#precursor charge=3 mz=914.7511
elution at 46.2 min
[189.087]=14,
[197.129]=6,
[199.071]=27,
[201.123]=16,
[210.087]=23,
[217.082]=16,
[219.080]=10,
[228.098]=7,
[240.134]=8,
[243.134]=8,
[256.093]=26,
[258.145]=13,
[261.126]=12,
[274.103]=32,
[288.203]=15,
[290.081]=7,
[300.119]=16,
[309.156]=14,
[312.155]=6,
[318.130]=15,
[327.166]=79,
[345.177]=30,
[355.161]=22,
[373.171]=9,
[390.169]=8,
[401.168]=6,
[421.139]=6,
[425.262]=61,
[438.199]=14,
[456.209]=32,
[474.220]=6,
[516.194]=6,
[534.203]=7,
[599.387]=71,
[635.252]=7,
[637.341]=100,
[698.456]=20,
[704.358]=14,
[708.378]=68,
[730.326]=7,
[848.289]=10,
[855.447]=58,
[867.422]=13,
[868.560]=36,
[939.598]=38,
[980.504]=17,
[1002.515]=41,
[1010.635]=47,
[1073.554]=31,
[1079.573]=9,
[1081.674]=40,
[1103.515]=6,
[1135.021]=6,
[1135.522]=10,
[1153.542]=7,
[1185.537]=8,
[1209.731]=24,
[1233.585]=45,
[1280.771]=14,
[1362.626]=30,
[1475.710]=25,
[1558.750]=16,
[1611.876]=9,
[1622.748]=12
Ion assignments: 189.087 a2+, 199.071 b2-H2O+, 201.123 int VT, 217.082 b2+, 240.134 int GVT-H2O, 243.134 int LE, 256.093 b3-H2O+, 258.145 int GVT, 261.126 int IM(ox), 274.103 b3+, 288.203 y2+, 290.081 int EC(cam), 300.119 int TSE-H2O, 318.130 int TSE, 345.177 a4+, 355.161 b4-H2O+, 373.171 b4+, 390.169 int M(ox)LE, 425.262 y3+, 456.209 b5-H2O+, 474.220 b5+, 637.341 y5+, 708.378 y6+, 855.447 y7+, 1002.515 y8+, 1073.554 y9+, 1135.021 y19++, 1135.522 y19++ iso1, 1153.542 y20-CH4SO++, 1185.537 y20++, 1233.585 y10+, 1362.626 y11+, 1475.710 y12+, 1558.750 y13-CH4SO+, 1622.748 y13+
Candidates, best first:
1) ESGVTSETTDIM(ox)LEC(cam)AFFAPDHIR | very high
Theoretical neutral mass: 2741.2313 Da; Mass error: +0.1 ppm; Matched intensity: 60%; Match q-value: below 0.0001; Taxon: Aliivibrio salmonicida; Measured neutral mass: 2741.231 Da

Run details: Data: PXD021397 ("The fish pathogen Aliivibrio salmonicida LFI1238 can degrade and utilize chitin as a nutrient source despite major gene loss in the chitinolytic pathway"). Sample organism: Aliivibrio salmonicida LFI1238. Recorded for this sample: strain: LFI1238; medium: minimal medium with 1% beta-chitin as sole carbon source; time: mid-exponential phase. Protease for the digest: trypsin. The peptide ions were fragmented by HCD; the mass spectrometer was Q Exactive.